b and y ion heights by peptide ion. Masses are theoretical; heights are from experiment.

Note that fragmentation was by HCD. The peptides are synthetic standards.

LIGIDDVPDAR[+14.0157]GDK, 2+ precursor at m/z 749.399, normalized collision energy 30
772.395: 1000 <y_7> / 1101.517: 490 <y_10> / 636.315: 430 <y_12++> / 1271.623: 420 <y_12>
284.197: 320 <b_3> / 560.315: 300 <y_5> / 871.463: 250 <y_8> / 227.175: 210 <b_2>
986.490: 180 <y_9> / 692.857: 150 <y_13++> / 607.804: 70 <y_11++> / 551.262: 60 <y_10++>
627.335: 60 <b_6> / 436.235: 30 <y_8++> / 726.403: 30 <b_7> / 1214.601: 30 <y_11>
147.113: 20 <y_1> / 397.281: 20 <b_4> / 512.308: 20 <b_5> / 675.342: 20 <y_6>